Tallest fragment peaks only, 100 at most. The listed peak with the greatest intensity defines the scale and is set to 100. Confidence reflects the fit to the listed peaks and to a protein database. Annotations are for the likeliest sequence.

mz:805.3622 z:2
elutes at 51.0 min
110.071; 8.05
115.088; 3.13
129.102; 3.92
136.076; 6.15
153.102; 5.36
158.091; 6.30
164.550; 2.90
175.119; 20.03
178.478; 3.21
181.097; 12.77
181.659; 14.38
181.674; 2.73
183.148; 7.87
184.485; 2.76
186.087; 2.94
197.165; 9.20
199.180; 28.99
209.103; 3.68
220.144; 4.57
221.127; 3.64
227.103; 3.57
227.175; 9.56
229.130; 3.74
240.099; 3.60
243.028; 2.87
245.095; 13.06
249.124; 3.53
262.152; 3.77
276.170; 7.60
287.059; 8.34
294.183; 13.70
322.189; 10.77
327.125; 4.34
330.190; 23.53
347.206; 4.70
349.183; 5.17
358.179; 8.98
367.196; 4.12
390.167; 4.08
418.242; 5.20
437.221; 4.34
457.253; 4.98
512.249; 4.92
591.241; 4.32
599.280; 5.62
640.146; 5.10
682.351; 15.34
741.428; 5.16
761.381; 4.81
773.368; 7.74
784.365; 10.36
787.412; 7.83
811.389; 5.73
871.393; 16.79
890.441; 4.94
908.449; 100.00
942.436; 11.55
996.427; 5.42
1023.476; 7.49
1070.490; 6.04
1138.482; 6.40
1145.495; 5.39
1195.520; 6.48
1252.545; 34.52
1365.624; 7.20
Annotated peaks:
y1+ +R	175.119
y2+ +T	276.170
y3+ +A	347.206
y4+ +A	418.242
y6+ +YT	682.351
y7+ +E	811.389
y8+ +P	908.449
y9+ +D	1023.476
y11+ +GD	1195.520
y12+ +G	1252.545
y13+ +L	1365.624
b2+ +M[Oxidation]P	245.095
b3+ +L	358.179
y1-NH3+	158.091
y8-H2O+	890.441
b2-CH4SO+	181.097
b3-CH4SO+	294.183
prec-CH4SO++	773.368
internal PE	227.103
internal PEY	390.167
immonium Y	136.076
Leading candidate: M[Oxidation]PLGGDDPEYTAATR, very high, 99%
Formula: C67H104N18O26S
Theoretical neutral mass: 1608.7090 Da
Error: +0.5 ppm
Bonds covered: 11 of 14
Protein match: Uncharacterized HTH-type transcriptional regulator Rv0681 (Rv0681, O53789)
Residues: 129-143
Species: Mycobacterium tuberculosis
Precursor neutral mass: 1608.710 Da

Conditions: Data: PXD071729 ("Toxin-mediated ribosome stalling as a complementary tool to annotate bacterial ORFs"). The origin of the sample is Mycobacterium tuberculosis H37Rv. The peptides come from proteins digested with trypsin. Measurements were performed with Orbitrap Eclipse as the instrument.